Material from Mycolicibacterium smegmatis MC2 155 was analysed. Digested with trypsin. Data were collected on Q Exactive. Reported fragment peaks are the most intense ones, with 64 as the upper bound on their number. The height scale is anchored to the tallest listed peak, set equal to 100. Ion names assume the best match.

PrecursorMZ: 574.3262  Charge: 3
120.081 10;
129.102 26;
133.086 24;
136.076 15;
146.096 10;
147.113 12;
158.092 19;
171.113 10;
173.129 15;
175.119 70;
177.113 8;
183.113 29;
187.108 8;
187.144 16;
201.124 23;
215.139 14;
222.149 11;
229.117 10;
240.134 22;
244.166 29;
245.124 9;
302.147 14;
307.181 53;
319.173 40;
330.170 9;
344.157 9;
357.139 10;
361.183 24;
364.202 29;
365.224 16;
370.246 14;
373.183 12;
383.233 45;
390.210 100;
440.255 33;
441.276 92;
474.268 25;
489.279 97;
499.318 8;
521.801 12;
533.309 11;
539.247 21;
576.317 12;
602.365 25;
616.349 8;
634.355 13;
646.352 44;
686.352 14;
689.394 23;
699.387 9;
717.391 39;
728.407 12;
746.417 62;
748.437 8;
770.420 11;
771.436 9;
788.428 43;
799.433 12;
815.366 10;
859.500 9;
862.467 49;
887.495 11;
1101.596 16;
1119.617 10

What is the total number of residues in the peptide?
It contains 16 residues.

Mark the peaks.
y1 +R = 175.119, y3 +GS = 319.173, y4 +A = 390.210, y5 +V = 489.279, y6 +L = 602.365, y7 +S = 689.394, y8 +G = 746.417, y9 +L = 859.500, b3 +KQL = 370.246, b4 +Y = 533.309, b5 +T = 634.355, b7 +LD = 862.467, b10 +LGS = 1119.617, y1-NH3 = 158.092, y2-NH3 = 245.124, y3-NH3 = 302.147, y4-NH3 = 373.183, y8-H2O = 728.407, y15-NH3²⁺ = 788.428, b2-NH3 = 240.134, b2-H2O²⁺ = 120.081, b3-NH3²⁺ = 177.113, b5-H2O = 616.349, b10-H2O = 1101.596, internal LG = 171.113, internal SL-CO = 173.129, internal SL-H2O = 183.113, internal TL-CO = 187.144, internal SL = 201.124, internal TL = 215.139, internal LD = 229.117, immonium Y = 136.076

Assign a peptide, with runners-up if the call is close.
KQLYTLDLGSLVAGSR - almost certain

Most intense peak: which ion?
The peak at m/z 390.210 is y4: the last 4 residues (AGSR), charge 1+.